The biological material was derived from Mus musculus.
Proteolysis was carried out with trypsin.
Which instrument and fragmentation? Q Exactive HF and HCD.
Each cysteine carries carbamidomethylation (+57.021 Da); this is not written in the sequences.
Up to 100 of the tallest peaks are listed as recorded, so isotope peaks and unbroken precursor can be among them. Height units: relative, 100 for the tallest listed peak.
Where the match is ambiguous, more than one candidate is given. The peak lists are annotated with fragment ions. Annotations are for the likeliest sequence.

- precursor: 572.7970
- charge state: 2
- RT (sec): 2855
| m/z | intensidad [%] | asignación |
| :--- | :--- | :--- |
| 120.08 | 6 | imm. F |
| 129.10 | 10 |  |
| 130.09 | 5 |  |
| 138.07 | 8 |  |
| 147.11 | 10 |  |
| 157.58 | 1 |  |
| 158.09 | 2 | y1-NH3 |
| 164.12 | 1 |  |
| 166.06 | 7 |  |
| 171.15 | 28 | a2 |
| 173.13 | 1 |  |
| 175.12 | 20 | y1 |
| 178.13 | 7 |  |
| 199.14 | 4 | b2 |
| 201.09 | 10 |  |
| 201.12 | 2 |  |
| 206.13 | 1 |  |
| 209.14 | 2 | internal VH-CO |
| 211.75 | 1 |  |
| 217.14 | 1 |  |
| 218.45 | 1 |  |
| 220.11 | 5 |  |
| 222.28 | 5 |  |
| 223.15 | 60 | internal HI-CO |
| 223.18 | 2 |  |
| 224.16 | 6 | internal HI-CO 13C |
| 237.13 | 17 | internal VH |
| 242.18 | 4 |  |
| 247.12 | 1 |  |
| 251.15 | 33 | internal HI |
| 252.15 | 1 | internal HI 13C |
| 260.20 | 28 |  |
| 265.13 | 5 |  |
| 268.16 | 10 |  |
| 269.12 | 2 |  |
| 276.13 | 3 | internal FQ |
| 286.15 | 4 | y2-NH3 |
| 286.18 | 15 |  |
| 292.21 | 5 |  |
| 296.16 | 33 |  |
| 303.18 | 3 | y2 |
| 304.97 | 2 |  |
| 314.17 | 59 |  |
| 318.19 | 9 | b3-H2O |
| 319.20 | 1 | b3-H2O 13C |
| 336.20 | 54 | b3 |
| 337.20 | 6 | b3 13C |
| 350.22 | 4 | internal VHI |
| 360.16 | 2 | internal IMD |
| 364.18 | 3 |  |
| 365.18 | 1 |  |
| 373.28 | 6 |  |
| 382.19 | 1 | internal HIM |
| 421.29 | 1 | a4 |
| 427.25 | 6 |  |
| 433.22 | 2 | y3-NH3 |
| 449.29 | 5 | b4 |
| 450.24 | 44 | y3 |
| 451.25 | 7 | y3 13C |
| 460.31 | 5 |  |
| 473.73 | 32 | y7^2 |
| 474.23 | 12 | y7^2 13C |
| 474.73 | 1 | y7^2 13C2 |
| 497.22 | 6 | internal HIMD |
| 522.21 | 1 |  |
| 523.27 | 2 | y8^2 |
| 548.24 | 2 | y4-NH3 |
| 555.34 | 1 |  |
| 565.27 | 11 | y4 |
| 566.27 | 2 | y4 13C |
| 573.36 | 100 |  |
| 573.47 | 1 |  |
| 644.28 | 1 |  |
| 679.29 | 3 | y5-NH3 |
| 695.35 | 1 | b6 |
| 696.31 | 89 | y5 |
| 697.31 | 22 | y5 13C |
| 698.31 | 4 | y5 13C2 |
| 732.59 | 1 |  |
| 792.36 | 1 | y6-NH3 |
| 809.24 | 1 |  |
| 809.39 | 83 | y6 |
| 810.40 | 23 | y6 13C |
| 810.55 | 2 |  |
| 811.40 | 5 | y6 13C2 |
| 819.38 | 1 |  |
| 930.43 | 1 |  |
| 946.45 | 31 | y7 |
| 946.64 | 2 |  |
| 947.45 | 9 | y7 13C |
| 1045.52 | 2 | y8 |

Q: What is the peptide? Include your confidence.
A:
1) VVHIMDFQR (0.99)

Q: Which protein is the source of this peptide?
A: Matrin-3 (Matr3, Q8K310), residues 399 to 407 (other genes whose proteins hold it: 1).

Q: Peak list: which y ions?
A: y1, y2, y3, y4, y5, y6, y7 and y8.

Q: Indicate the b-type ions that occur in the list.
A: b2, b3, b4 and b6.